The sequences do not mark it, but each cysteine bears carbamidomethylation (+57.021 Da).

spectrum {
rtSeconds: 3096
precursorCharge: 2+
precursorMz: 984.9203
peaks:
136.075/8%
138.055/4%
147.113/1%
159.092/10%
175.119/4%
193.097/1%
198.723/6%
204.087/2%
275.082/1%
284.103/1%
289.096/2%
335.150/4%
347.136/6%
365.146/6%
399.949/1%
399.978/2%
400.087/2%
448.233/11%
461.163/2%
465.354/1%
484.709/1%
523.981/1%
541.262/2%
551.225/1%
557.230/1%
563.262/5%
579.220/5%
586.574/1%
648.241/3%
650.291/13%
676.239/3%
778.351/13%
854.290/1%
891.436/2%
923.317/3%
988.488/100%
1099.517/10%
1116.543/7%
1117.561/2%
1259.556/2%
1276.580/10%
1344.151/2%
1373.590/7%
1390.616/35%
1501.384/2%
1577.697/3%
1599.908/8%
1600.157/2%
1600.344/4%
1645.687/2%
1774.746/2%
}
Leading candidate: GDGYWNCQPIQSDLCR (almost certain)
Theoretical neutral mass: 1967.8254 Da | Intensity explained: 78% | Bonds covered: 11 of 15 | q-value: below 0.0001 | Observed mass: 1967.826 Da | Order taken from the database: G1-W5
Peak identities: 136.08 immonium Y; 159.09 immonium W; 175.12 y1; 275.08 int. NC; 289.10 int. CQ; 335.15 y2; 448.23 y3; 461.16 int. WNC; 541.26 int. PIQSD; 551.23 a5; 563.26 y4; 579.22 b5; 650.29 y5; 676.24 b6-NH3; 778.35 y6; 891.44 y7; 988.49 y8; 1099.52 y9-NH3; 1116.54 y9; 1259.56 y10-NH3; 1276.58 y10; 1373.59 y11-NH3; 1390.62 y11

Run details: Source species: Schistosoma mansoni. Peptides were generated by digestion with trypsin.